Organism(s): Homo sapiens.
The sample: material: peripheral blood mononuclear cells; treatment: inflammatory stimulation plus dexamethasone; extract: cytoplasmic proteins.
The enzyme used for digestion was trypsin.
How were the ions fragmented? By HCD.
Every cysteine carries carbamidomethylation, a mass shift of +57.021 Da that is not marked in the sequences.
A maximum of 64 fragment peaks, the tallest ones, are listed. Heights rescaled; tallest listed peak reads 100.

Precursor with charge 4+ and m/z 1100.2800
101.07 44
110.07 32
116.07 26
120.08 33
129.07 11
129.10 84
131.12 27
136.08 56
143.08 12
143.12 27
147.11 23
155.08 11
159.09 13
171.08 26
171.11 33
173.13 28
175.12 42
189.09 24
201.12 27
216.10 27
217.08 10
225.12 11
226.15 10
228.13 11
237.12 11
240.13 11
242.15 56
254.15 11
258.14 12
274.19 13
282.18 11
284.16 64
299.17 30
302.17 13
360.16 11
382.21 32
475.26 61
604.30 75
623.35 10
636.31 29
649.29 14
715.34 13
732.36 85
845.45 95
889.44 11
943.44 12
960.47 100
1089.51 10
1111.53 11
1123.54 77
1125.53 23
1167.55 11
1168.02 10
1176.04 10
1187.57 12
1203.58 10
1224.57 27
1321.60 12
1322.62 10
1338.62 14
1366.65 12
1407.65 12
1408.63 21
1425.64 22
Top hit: STLMDTLFNTKFEGEPATHTQPGVQLQSNTYDLQESNVR via the M+1 peak
Confidence: low, 45%
Runners-up: STLMDTLFN(deam)TKFEGEPATHTQPGVQLQSNTYDLQESNVR (very low, 20%); STLMDTLFNTKFEGEPATHTQ(deam)PGVQLQSNTYDLQESNVR (very low, 15%); STLMDTLFNTKFEGEPATHTQPGVQ(deam)LQSNTYDLQESNVR (very low, 5%)
Protein: Septin-6 (SEPTIN6, Q14141); Protein positions: 56-94; Organism: Homo sapiens
Matched peaks (best match): {"y1": 175.12, "y2": 274.19, "y4": 475.26, "y5": 604.30, "y6": 732.36, "y7": 845.45, "y8": 960.47, "y9": 1123.54, "y10": 1224.57, "y11": 1338.62, "y12": 1425.64, "b2": 189.09, "b3": 302.17, "b6": 649.29, "b20++": 1111.53, "y6-NH3": 715.34, "y8-NH3": 943.44, "y11-NH3": 1321.60, "y12-H2O": 1407.65, "y12-NH3": 1408.63, "b2-H2O": 171.08, "b3-H2O": 284.16, "internal PG": 155.08, "internal NT": 216.10, "internal DT": 217.08, "internal VQ": 228.13, "internal QL": 242.15, "internal PGV": 254.15, "internal LMD": 360.16, "internal QPGV": 382.21, "internal PGVQLQ": 623.35, "internal PATHTQ": 636.31, "immonium Q": 101.07, "immonium H": 110.07, "immonium F": 120.08, "immonium Y": 136.08}